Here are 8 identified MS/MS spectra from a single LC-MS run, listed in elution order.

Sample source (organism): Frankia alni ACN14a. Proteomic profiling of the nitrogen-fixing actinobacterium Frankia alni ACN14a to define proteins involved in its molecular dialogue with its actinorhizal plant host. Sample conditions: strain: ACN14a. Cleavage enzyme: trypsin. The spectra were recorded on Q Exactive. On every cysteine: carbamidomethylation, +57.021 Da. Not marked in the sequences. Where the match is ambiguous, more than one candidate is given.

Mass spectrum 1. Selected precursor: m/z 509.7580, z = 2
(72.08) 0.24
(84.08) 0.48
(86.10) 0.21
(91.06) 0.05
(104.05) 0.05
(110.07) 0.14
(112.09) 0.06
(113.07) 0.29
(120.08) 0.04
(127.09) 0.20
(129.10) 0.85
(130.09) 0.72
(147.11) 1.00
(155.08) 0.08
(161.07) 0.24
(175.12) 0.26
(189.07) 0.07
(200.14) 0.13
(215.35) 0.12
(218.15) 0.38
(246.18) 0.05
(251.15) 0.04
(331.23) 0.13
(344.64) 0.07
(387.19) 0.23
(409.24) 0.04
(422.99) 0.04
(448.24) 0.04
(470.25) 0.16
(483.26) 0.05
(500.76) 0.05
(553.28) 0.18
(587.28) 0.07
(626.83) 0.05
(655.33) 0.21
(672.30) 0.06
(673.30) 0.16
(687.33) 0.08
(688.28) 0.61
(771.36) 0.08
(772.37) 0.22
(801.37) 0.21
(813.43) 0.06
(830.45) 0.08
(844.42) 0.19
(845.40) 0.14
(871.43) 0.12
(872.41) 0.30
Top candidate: GMNNRDIAK
Estimated confidence: confident
Explained intensity: 63% | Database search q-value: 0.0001
Ion assignments:
(72.08) 0.24 [?]
(84.08) 0.48 [Imm-K-NH3]
(86.10) 0.21 [Imm-L/I]
(91.06) 0.05 [?]
(104.05) 0.05 [Imm-M]
(110.07) 0.14 [?]
(112.09) 0.06 [Imm-R-NH3]
(113.07) 0.29 [?]
(120.08) 0.04 [?]
(127.09) 0.20 [?]
(129.10) 0.85 [y1-H2O]
(130.09) 0.72 [y1-NH3]
(147.11) 1.00 [y1]
(155.08) 0.08 [?]
(161.07) 0.24 [a2]
(175.12) 0.26 [?]
(189.07) 0.07 [b2]
(200.14) 0.13 [y2-H2O]
(215.35) 0.12 [?]
(218.15) 0.38 [y2]
(246.18) 0.05 [?]
(251.15) 0.04 [?]
(331.23) 0.13 [y3]
(344.64) 0.07 [b6²⁺]
(387.19) 0.23 [?]
(409.24) 0.04 [?]
(422.99) 0.04 [?]
(448.24) 0.04 [?]
(470.25) 0.16 [?]
(483.26) 0.05 [?]
(500.76) 0.05 [?]
(553.28) 0.18 [?]
(587.28) 0.07 [?]
(626.83) 0.05 [?]
(655.33) 0.21 [?]
(672.30) 0.06 [?]
(673.30) 0.16 [?]
(687.33) 0.08 [?]
(688.28) 0.61 [b6]
(771.36) 0.08 [?]
(772.37) 0.22 [?]
(801.37) 0.21 [b7]
(813.43) 0.06 [y7-NH3]
(830.45) 0.08 [y7]
(844.42) 0.19 [a8]
(845.40) 0.14 [?]
(871.43) 0.12 [?]
(872.41) 0.30 [b8]

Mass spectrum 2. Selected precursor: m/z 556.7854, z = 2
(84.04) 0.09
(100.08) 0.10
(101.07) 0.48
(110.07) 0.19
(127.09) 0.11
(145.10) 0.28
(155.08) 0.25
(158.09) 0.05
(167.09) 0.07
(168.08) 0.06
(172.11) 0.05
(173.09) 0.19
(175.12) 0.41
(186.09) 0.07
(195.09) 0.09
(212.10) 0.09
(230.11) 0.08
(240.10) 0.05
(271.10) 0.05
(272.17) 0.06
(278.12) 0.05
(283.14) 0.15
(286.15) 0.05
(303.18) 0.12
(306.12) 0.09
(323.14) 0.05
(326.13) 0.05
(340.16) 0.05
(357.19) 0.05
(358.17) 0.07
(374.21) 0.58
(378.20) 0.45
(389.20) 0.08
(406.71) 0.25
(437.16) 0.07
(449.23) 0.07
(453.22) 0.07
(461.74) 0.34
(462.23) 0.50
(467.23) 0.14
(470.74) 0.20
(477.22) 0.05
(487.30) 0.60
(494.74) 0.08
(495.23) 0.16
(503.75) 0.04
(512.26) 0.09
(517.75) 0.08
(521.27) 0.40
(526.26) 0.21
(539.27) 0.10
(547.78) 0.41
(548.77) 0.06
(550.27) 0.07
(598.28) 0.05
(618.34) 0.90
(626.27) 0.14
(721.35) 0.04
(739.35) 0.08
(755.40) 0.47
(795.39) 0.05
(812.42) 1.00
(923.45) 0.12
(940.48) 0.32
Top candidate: ATQGHMIAQR
Estimated confidence: confident
Explained intensity: 85% | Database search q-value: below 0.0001
Ion assignments:
(84.04) 0.09 [Imm-Q-NH3]
(100.08) 0.10 [?]
(101.07) 0.48 [Imm-Q]
(110.07) 0.19 [Imm-H]
(127.09) 0.11 [?]
(145.10) 0.28 [a2]
(155.08) 0.25 [b2-H2O]
(158.09) 0.05 [y1-NH3]
(167.09) 0.07 [internal GH-CO]
(168.08) 0.06 [?]
(172.11) 0.05 [?]
(173.09) 0.19 [b2]
(175.12) 0.41 [y1]
(186.09) 0.07 [internal QG]
(195.09) 0.09 [internal GH]
(212.10) 0.09 [internal TQ-H2O]
(230.11) 0.08 [internal TQ]
(240.10) 0.05 [?]
(271.10) 0.05 [?]
(272.17) 0.06 [?]
(278.12) 0.05 [?]
(283.14) 0.15 [b3-H2O]
(286.15) 0.05 [y2-NH3]
(303.18) 0.12 [y2]
(306.12) 0.09 [?]
(323.14) 0.05 [internal QGH]
(326.13) 0.05 [internal GHM]
(340.16) 0.05 [b4-H2O]
(357.19) 0.05 [y3-NH3]
(358.17) 0.07 [b4]
(374.21) 0.58 [y3]
(378.20) 0.45 [y6²⁺]
(389.20) 0.08 [?]
(406.71) 0.25 [y7²⁺]
(437.16) 0.07 [?]
(449.23) 0.07 [?]
(453.22) 0.07 [internal HMIA]
(461.74) 0.34 [?]
(462.23) 0.50 [y8-NH3²⁺]
(467.23) 0.14 [a5]
(470.74) 0.20 [y8²⁺]
(477.22) 0.05 [b5-H2O]
(487.30) 0.60 [y4]
(494.74) 0.08 [?]
(495.23) 0.16 [b5]
(503.75) 0.04 [?]
(512.26) 0.09 [y9-H2O²⁺]
(517.75) 0.08 [?]
(521.27) 0.40 [y9²⁺]
(526.26) 0.21 [?]
(539.27) 0.10 [?]
(547.78) 0.41 [parent-H2O²⁺]
(548.77) 0.06 [?]
(550.27) 0.07 [?]
(598.28) 0.05 [a6]
(618.34) 0.90 [y5]
(626.27) 0.14 [b6]
(721.35) 0.04 [b7-H2O]
(739.35) 0.08 [b7]
(755.40) 0.47 [y6]
(795.39) 0.05 [y7-NH3]
(812.42) 1.00 [y7]
(923.45) 0.12 [y8-NH3]
(940.48) 0.32 [y8]

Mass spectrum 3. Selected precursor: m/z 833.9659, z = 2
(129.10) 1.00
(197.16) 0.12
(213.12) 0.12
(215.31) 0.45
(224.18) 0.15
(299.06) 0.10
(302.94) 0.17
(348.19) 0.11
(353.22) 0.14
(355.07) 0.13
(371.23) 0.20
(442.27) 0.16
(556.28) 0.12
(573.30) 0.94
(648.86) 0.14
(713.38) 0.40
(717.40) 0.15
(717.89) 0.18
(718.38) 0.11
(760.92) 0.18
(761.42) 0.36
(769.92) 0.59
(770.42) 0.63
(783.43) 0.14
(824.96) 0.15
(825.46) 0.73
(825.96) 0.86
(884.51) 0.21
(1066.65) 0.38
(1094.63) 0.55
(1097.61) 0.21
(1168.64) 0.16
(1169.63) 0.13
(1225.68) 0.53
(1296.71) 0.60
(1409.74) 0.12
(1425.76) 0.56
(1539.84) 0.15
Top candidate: KLEAGASARPLPQNSK
Estimated confidence: confident
Explained intensity: 80% | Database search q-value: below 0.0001
Ion assignments:
(129.10) 1.00 [y1-H2O]
(197.16) 0.12 [?]
(213.12) 0.12 [?]
(215.31) 0.45 [?]
(224.18) 0.15 [b2-H2O]
(299.06) 0.10 [?]
(302.94) 0.17 [?]
(348.19) 0.11 [y3]
(353.22) 0.14 [b3-H2O]
(355.07) 0.13 [?]
(371.23) 0.20 [b3]
(442.27) 0.16 [b4]
(556.28) 0.12 [y5-NH3]
(573.30) 0.94 [y5]
(648.86) 0.14 [y13²⁺]
(713.38) 0.40 [y14²⁺]
(717.40) 0.15 [b14²⁺]
(717.89) 0.18 [?]
(718.38) 0.11 [?]
(760.92) 0.18 [b15²⁺]
(761.42) 0.36 [y15-NH3²⁺]
(769.92) 0.59 [y15²⁺]
(770.42) 0.63 [?]
(783.43) 0.14 [y7]
(824.96) 0.15 [parent-H2O²⁺]
(825.46) 0.73 [parent-NH3²⁺]
(825.96) 0.86 [parent-NH3²⁺ iso1]
(884.51) 0.21 [b9]
(1066.65) 0.38 [a11]
(1094.63) 0.55 [b11]
(1097.61) 0.21 [y10]
(1168.64) 0.16 [y11]
(1169.63) 0.13 [?]
(1225.68) 0.53 [y12]
(1296.71) 0.60 [y13]
(1409.74) 0.12 [?]
(1425.76) 0.56 [y14]
(1539.84) 0.15 [?]

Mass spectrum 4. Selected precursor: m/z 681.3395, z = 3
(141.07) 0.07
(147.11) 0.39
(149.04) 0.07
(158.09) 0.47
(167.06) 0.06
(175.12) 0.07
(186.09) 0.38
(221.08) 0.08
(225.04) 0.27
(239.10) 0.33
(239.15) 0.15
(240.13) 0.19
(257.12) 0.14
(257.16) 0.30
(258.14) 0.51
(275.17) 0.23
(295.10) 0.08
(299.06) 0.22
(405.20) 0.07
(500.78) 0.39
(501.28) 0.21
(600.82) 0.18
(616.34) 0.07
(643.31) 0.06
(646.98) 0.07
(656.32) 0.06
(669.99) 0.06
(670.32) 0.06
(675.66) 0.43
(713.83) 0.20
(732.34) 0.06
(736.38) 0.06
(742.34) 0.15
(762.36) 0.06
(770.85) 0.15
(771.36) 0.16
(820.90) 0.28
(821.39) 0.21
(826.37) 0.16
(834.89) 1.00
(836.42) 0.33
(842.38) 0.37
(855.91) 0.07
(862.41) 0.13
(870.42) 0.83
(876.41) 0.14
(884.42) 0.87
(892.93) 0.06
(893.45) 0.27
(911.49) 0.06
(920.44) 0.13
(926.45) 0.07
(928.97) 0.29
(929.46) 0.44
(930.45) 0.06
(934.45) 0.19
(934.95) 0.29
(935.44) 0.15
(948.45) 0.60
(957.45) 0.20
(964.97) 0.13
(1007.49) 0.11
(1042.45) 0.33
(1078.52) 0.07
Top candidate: NAANAERDAELRDNQVQK
Estimated confidence: confident
Explained intensity: 62% | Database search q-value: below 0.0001
Ion assignments:
(141.07) 0.07 [?]
(147.11) 0.39 [y1]
(149.04) 0.07 [?]
(158.09) 0.47 [a2]
(167.06) 0.06 [?]
(175.12) 0.07 [?]
(186.09) 0.38 [b2]
(221.08) 0.08 [?]
(225.04) 0.27 [?]
(239.10) 0.33 [?]
(239.15) 0.15 [?]
(240.13) 0.19 [?]
(257.12) 0.14 [b3]
(257.16) 0.30 [y2-H2O]
(258.14) 0.51 [y2-NH3]
(275.17) 0.23 [y2]
(295.10) 0.08 [?]
(299.06) 0.22 [?]
(405.20) 0.07 [?]
(500.78) 0.39 [y8²⁺]
(501.28) 0.21 [?]
(600.82) 0.18 [y10²⁺]
(616.34) 0.07 [y5]
(643.31) 0.06 [?]
(646.98) 0.07 [?]
(656.32) 0.06 [b12²⁺]
(669.99) 0.06 [?]
(670.32) 0.06 [?]
(675.66) 0.43 [parent-NH3³⁺]
(713.83) 0.20 [b13²⁺]
(732.34) 0.06 [?]
(736.38) 0.06 [y12²⁺]
(742.34) 0.15 [?]
(762.36) 0.06 [?]
(770.85) 0.15 [b14²⁺]
(771.36) 0.16 [b14²⁺ iso1]
(820.90) 0.28 [?]
(821.39) 0.21 [?]
(826.37) 0.16 [b15-NH3²⁺]
(834.89) 1.00 [b15²⁺]
(836.42) 0.33 [y14²⁺]
(842.38) 0.37 [b8]
(855.91) 0.07 [?]
(862.41) 0.13 [?]
(870.42) 0.83 [?]
(876.41) 0.14 [?]
(884.42) 0.87 [b16²⁺]
(892.93) 0.06 [?]
(893.45) 0.27 [y15²⁺]
(911.49) 0.06 [?]
(920.44) 0.13 [y16-NH3²⁺]
(926.45) 0.07 [?]
(928.97) 0.29 [y16²⁺]
(929.46) 0.44 [y16²⁺ iso1]
(930.45) 0.06 [?]
(934.45) 0.19 [?]
(934.95) 0.29 [?]
(935.44) 0.15 [?]
(948.45) 0.60 [b17²⁺]
(957.45) 0.20 [?]
(964.97) 0.13 [?]
(1007.49) 0.11 [?]
(1042.45) 0.33 [b10]
(1078.52) 0.07 [?]

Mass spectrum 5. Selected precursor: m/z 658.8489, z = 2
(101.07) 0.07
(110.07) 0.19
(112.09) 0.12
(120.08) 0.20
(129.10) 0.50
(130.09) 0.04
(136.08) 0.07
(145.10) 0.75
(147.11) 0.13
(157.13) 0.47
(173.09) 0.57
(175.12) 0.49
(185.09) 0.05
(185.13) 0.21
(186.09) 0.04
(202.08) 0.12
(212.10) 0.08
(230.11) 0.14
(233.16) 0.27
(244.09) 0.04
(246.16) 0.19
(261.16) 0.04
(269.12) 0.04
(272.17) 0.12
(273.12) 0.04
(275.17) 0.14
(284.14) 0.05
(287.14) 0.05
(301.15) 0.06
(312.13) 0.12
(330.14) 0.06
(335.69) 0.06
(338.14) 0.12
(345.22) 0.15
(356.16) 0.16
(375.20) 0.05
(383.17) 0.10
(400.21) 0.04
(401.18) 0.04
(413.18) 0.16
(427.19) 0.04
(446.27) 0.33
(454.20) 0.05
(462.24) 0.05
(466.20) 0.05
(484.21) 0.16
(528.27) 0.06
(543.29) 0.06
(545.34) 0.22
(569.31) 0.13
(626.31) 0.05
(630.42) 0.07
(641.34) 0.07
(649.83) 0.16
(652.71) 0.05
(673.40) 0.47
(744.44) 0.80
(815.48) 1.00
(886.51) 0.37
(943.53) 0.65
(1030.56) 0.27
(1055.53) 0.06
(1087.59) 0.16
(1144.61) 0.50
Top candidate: TAGGSGAAAQVTVAR
Estimated confidence: confident
Explained intensity: 67% | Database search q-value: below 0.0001
Ion assignments:
(101.07) 0.07 [Imm-Q]
(110.07) 0.19 [?]
(112.09) 0.12 [Imm-R-NH3]
(120.08) 0.20 [?]
(129.10) 0.50 [?]
(130.09) 0.04 [?]
(136.08) 0.07 [?]
(145.10) 0.75 [a2]
(147.11) 0.13 [?]
(157.13) 0.47 [?]
(173.09) 0.57 [b2]
(175.12) 0.49 [y1]
(185.09) 0.05 [?]
(185.13) 0.21 [?]
(186.09) 0.04 [internal AGG]
(202.08) 0.12 [internal GGS]
(212.10) 0.08 [b3-H2O]
(230.11) 0.14 [b3]
(233.16) 0.27 [?]
(244.09) 0.04 [?]
(246.16) 0.19 [y2]
(261.16) 0.04 [?]
(269.12) 0.04 [b4-H2O]
(272.17) 0.12 [?]
(273.12) 0.04 [internal AGGS]
(275.17) 0.14 [?]
(284.14) 0.05 [?]
(287.14) 0.05 [b4]
(301.15) 0.06 [?]
(312.13) 0.12 [?]
(330.14) 0.06 [?]
(335.69) 0.06 [?]
(338.14) 0.12 [?]
(345.22) 0.15 [y3]
(356.16) 0.16 [b5-H2O]
(375.20) 0.05 [?]
(383.17) 0.10 [?]
(400.21) 0.04 [?]
(401.18) 0.04 [?]
(413.18) 0.16 [b6-H2O]
(427.19) 0.04 [?]
(446.27) 0.33 [y4]
(454.20) 0.05 [?]
(462.24) 0.05 [?]
(466.20) 0.05 [?]
(484.21) 0.16 [b7-H2O]
(528.27) 0.06 [?]
(543.29) 0.06 [?]
(545.34) 0.22 [y5]
(569.31) 0.13 [?]
(626.31) 0.05 [?]
(630.42) 0.07 [?]
(641.34) 0.07 [?]
(649.83) 0.16 [?]
(652.71) 0.05 [?]
(673.40) 0.47 [y6]
(744.44) 0.80 [y7]
(815.48) 1.00 [y8]
(886.51) 0.37 [y9]
(943.53) 0.65 [y10]
(1030.56) 0.27 [y11]
(1055.53) 0.06 [?]
(1087.59) 0.16 [y12]
(1144.61) 0.50 [y13]

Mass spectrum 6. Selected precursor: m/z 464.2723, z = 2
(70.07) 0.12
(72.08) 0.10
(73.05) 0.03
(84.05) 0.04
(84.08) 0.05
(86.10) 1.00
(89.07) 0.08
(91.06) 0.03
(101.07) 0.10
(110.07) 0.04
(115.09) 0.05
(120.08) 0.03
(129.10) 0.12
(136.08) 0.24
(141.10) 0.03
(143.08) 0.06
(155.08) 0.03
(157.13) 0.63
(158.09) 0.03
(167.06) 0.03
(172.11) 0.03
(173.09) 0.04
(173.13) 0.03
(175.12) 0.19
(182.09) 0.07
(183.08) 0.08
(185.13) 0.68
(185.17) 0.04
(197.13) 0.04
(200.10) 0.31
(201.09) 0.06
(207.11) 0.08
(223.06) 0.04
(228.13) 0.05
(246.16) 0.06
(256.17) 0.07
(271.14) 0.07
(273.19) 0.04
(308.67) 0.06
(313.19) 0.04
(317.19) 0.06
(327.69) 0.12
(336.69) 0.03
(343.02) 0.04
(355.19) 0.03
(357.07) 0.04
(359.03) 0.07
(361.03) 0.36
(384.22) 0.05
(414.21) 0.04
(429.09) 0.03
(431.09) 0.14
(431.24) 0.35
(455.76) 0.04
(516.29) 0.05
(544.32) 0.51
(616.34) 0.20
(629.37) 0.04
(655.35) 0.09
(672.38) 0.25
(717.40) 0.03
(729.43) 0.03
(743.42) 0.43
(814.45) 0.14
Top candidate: LAAQINAAR
Estimated confidence: confident
Explained intensity: 67% | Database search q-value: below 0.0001
Ion assignments:
(70.07) 0.12 [?]
(72.08) 0.10 [?]
(73.05) 0.03 [?]
(84.05) 0.04 [Imm-Q-NH3]
(84.08) 0.05 [?]
(86.10) 1.00 [Imm-L/I]
(89.07) 0.08 [?]
(91.06) 0.03 [?]
(101.07) 0.10 [Imm-Q]
(110.07) 0.04 [?]
(115.09) 0.05 [internal AA-CO]
(120.08) 0.03 [?]
(129.10) 0.12 [?]
(136.08) 0.24 [?]
(141.10) 0.03 [?]
(143.08) 0.06 [internal AA]
(155.08) 0.03 [?]
(157.13) 0.63 [a2]
(158.09) 0.03 [y1-NH3]
(167.06) 0.03 [?]
(172.11) 0.03 [internal AQ-CO]
(173.09) 0.04 [?]
(173.13) 0.03 [?]
(175.12) 0.19 [y1]
(182.09) 0.07 [?]
(183.08) 0.08 [?]
(185.13) 0.68 [b2]
(185.17) 0.04 [?]
(197.13) 0.04 [?]
(200.10) 0.31 [internal AQ]
(201.09) 0.06 [?]
(207.11) 0.08 [?]
(223.06) 0.04 [?]
(228.13) 0.05 [internal IN]
(246.16) 0.06 [y2]
(256.17) 0.07 [b3]
(271.14) 0.07 [internal AAQ]
(273.19) 0.04 [?]
(308.67) 0.06 [?]
(313.19) 0.04 [internal AQI]
(317.19) 0.06 [y3]
(327.69) 0.12 [?]
(336.69) 0.03 [y6²⁺]
(343.02) 0.04 [?]
(355.19) 0.03 [?]
(357.07) 0.04 [?]
(359.03) 0.07 [?]
(361.03) 0.36 [?]
(384.22) 0.05 [b4]
(414.21) 0.04 [y4-NH3]
(429.09) 0.03 [?]
(431.09) 0.14 [?]
(431.24) 0.35 [y4]
(455.76) 0.04 [parent-NH3²⁺]
(516.29) 0.05 [?]
(544.32) 0.51 [y5]
(616.34) 0.20 [?]
(629.37) 0.04 [?]
(655.35) 0.09 [y6-NH3]
(672.38) 0.25 [y6]
(717.40) 0.03 [?]
(729.43) 0.03 [?]
(743.42) 0.43 [y7]
(814.45) 0.14 [y8]

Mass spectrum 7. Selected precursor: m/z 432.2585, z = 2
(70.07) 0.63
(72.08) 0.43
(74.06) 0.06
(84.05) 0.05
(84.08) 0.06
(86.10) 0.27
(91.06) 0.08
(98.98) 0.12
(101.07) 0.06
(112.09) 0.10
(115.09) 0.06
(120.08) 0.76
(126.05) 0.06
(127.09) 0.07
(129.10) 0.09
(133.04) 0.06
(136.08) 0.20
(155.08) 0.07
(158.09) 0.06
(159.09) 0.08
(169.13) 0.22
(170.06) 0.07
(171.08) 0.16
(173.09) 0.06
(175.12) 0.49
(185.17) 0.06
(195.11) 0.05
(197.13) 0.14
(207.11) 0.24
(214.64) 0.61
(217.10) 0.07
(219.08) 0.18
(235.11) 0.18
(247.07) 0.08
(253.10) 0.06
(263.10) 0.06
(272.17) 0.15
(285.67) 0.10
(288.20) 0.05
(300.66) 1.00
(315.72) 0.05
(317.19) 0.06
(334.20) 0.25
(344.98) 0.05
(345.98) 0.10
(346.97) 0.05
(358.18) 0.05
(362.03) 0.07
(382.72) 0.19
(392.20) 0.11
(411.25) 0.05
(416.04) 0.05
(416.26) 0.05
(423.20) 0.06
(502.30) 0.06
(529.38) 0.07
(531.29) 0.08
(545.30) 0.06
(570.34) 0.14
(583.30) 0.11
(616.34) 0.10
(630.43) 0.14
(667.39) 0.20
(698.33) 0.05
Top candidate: VPPPGAGLR
Estimated confidence: confident
Explained intensity: 35% | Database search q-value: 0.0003
Ion assignments:
(70.07) 0.63 [Imm-P]
(72.08) 0.43 [Imm-V]
(74.06) 0.06 [?]
(84.05) 0.05 [?]
(84.08) 0.06 [?]
(86.10) 0.27 [Imm-L/I]
(91.06) 0.08 [?]
(98.98) 0.12 [?]
(101.07) 0.06 [?]
(112.09) 0.10 [Imm-R-NH3]
(115.09) 0.06 [?]
(120.08) 0.76 [?]
(126.05) 0.06 [?]
(127.09) 0.07 [?]
(129.10) 0.09 [?]
(133.04) 0.06 [?]
(136.08) 0.20 [?]
(155.08) 0.07 [?]
(158.09) 0.06 [y1-NH3]
(159.09) 0.08 [?]
(169.13) 0.22 [a2]
(170.06) 0.07 [?]
(171.08) 0.16 [?]
(173.09) 0.06 [?]
(175.12) 0.49 [y1]
(185.17) 0.06 [?]
(195.11) 0.05 [?]
(197.13) 0.14 [b2]
(207.11) 0.24 [?]
(214.64) 0.61 [?]
(217.10) 0.07 [?]
(219.08) 0.18 [?]
(235.11) 0.18 [?]
(247.07) 0.08 [?]
(253.10) 0.06 [?]
(263.10) 0.06 [?]
(272.17) 0.15 [?]
(285.67) 0.10 [y6²⁺]
(288.20) 0.05 [y2]
(300.66) 1.00 [?]
(315.72) 0.05 [?]
(317.19) 0.06 [?]
(334.20) 0.25 [y7²⁺]
(344.98) 0.05 [?]
(345.98) 0.10 [?]
(346.97) 0.05 [?]
(358.18) 0.05 [?]
(362.03) 0.07 [?]
(382.72) 0.19 [y8²⁺]
(392.20) 0.11 [?]
(411.25) 0.05 [?]
(416.04) 0.05 [?]
(416.26) 0.05 [y4]
(423.20) 0.06 [?]
(502.30) 0.06 [?]
(529.38) 0.07 [?]
(531.29) 0.08 [?]
(545.30) 0.06 [?]
(570.34) 0.14 [y6]
(583.30) 0.11 [?]
(616.34) 0.10 [?]
(630.43) 0.14 [?]
(667.39) 0.20 [y7]
(698.33) 0.05 [?]

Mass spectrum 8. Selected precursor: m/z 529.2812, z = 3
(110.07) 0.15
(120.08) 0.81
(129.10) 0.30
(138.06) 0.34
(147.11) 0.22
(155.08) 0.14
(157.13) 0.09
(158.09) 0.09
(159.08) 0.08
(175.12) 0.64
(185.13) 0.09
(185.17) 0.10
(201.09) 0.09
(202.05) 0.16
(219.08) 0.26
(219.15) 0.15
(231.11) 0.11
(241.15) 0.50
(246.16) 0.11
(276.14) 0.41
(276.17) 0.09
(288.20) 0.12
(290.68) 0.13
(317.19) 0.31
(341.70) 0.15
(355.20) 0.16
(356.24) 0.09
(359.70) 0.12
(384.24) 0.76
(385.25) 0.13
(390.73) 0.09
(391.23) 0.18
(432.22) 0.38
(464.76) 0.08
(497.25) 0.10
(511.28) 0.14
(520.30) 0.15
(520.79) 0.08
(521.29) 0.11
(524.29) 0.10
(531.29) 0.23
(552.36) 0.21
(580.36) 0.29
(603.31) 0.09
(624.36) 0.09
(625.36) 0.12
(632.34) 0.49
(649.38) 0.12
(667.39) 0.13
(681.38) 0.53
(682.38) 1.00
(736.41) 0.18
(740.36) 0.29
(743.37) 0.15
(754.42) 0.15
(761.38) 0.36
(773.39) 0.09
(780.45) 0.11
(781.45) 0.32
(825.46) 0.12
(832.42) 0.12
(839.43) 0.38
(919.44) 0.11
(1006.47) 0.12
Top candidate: RAGVPVSSAETVDAAR
Estimated confidence: confident
Explained intensity: 41% | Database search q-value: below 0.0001
Ion assignments:
(110.07) 0.15 [?]
(120.08) 0.81 [?]
(129.10) 0.30 [?]
(138.06) 0.34 [?]
(147.11) 0.22 [?]
(155.08) 0.14 [?]
(157.13) 0.09 [?]
(158.09) 0.09 [y1-NH3]
(159.08) 0.08 [?]
(175.12) 0.64 [y1]
(185.13) 0.09 [?]
(185.17) 0.10 [?]
(201.09) 0.09 [?]
(202.05) 0.16 [?]
(219.08) 0.26 [?]
(219.15) 0.15 [?]
(231.11) 0.11 [?]
(241.15) 0.50 [b5²⁺]
(246.16) 0.11 [y2]
(276.14) 0.41 [?]
(276.17) 0.09 [?]
(288.20) 0.12 [?]
(290.68) 0.13 [b6²⁺]
(317.19) 0.31 [y3]
(341.70) 0.15 [?]
(355.20) 0.16 [?]
(356.24) 0.09 [a4]
(359.70) 0.12 [?]
(384.24) 0.76 [b4]
(385.25) 0.13 [?]
(390.73) 0.09 [?]
(391.23) 0.18 [?]
(432.22) 0.38 [y4]
(464.76) 0.08 [?]
(497.25) 0.10 [?]
(511.28) 0.14 [?]
(520.30) 0.15 [?]
(520.79) 0.08 [?]
(521.29) 0.11 [?]
(524.29) 0.10 [?]
(531.29) 0.23 [y5]
(552.36) 0.21 [a6]
(580.36) 0.29 [b6]
(603.31) 0.09 [?]
(624.36) 0.09 [?]
(625.36) 0.12 [?]
(632.34) 0.49 [y6]
(649.38) 0.12 [b7-H2O]
(667.39) 0.13 [b7]
(681.38) 0.53 [?]
(682.38) 1.00 [?]
(736.41) 0.18 [b8-H2O]
(740.36) 0.29 [?]
(743.37) 0.15 [y7-H2O]
(754.42) 0.15 [b8]
(761.38) 0.36 [y7]
(773.39) 0.09 [?]
(780.45) 0.11 [?]
(781.45) 0.32 [?]
(825.46) 0.12 [b9]
(832.42) 0.12 [y8]
(839.43) 0.38 [?]
(919.44) 0.11 [y9]
(1006.47) 0.12 [y10]
Another precursor seems to contribute: GAFVGGAHLAR/2 at m/z 528.29, with b3 276.14, y6 624.36, y7 681.38, y8 780.45